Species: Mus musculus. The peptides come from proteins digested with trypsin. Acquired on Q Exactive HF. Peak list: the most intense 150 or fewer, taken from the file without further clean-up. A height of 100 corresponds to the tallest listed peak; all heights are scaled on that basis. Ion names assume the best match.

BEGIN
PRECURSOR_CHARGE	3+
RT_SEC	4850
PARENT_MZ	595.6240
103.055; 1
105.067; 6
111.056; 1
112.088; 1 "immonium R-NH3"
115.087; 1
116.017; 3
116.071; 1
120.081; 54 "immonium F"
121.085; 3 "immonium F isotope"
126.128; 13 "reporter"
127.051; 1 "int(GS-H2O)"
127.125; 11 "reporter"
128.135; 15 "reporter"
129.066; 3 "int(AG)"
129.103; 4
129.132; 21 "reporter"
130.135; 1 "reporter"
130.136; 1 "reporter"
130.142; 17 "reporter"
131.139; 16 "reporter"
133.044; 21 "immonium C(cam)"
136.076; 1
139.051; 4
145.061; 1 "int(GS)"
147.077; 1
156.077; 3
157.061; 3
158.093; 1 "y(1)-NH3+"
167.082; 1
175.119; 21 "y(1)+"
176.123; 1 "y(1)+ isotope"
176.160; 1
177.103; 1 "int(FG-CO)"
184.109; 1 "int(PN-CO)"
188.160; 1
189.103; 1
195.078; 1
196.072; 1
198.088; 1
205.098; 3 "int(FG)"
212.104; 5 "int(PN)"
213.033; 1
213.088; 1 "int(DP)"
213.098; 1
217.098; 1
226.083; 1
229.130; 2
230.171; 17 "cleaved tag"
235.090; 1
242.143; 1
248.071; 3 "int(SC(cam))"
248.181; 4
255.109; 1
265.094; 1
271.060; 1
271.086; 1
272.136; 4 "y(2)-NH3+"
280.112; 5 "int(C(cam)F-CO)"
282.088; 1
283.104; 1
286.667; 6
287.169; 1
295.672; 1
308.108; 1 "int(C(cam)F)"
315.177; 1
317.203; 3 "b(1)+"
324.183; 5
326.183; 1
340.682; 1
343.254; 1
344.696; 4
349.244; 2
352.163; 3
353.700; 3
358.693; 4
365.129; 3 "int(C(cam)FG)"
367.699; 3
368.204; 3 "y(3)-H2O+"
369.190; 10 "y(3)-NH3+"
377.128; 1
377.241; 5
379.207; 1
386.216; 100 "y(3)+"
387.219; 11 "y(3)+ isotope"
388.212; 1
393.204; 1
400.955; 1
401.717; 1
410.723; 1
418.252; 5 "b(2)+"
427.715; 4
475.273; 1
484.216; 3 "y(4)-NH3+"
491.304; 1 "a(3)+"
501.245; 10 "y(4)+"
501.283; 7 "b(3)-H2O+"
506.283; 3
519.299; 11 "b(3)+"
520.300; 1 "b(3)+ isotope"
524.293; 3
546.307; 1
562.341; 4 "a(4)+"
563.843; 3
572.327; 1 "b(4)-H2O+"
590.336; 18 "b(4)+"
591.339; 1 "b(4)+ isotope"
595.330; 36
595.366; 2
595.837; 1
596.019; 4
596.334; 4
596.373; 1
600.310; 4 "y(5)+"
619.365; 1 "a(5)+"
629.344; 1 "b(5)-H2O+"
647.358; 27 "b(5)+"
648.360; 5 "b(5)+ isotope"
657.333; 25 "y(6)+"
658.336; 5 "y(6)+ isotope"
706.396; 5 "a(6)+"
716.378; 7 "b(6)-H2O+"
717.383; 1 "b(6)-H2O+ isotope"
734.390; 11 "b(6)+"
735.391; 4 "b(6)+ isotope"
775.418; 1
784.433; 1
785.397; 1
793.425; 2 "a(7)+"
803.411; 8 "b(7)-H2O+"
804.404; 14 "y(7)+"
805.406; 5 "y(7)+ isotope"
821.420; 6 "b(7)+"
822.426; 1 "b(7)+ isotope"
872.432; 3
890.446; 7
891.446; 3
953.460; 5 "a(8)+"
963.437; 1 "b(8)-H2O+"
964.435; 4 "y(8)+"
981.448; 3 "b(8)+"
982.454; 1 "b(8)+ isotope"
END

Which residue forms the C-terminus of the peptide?
That is arginine (R).

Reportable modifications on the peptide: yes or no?
Yes. Present: a TMT 6/10/11-plex tag on the N-terminus and carbamidomethylation on C8.

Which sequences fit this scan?
(tmt)-STTAGSSC(cam)FGVDPNR
Assignment confidence: 99%

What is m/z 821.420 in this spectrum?
Assignment for m/z 821.420: b(7)+, i.e. the first 7 residues (STTAGSS), charge 1+.

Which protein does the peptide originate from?
Carboxypeptidase B (Cpb1, B2RS76), residues 236 to 250.

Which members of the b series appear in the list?
b1, b2, b3, b4, b5, b6, b7 and b8.